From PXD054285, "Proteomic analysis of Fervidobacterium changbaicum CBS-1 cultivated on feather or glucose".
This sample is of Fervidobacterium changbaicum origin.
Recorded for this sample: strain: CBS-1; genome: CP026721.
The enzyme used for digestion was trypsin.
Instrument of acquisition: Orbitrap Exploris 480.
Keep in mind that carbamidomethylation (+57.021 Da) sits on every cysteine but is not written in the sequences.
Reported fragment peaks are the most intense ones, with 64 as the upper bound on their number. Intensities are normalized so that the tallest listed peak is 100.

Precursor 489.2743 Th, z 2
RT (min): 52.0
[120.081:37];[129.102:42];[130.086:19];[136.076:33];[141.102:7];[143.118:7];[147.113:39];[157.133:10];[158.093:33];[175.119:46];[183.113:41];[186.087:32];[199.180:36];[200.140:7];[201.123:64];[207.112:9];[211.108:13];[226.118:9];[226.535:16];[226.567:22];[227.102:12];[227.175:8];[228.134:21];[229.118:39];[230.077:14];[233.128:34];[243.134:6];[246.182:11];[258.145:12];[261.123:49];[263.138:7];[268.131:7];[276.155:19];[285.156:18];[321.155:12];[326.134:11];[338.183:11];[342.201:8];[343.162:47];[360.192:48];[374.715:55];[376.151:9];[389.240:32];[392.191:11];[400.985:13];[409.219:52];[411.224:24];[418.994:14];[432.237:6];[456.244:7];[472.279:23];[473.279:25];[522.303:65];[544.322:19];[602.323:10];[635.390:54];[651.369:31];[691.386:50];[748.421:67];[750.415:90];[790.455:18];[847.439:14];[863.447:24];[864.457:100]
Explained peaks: y(7) (864.457), y(6) (750.415), y(4) (522.303), y(5) (635.390), y(3) (409.219), b(3) (343.162), y(1) (175.119), y(1)-NH3 (158.093), imm(Y) (136.076), b(2) (228.134), y(7)-NH3 (847.439), b(2)-NH3 (211.108), y(2)-NH3 (321.155), b(3)-NH3 (326.134), y(2) (338.183), y(3)-NH3 (392.191), internal DLI (342.201), b(4) (456.244), a(2) (200.140)
Possible sequences:
1. INDLIAYR - firm
Error: -0.1 ppm | Intensity explained: 37% | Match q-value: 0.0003 | Protein: Glutamate dehydrogenase (CBS1_04315, A0ABX5QRC7) | Location: 264-271 | Organism: Fervidobacterium changbaicum | Termini: one end was not made by the enzyme | Order not shown by the fragments: none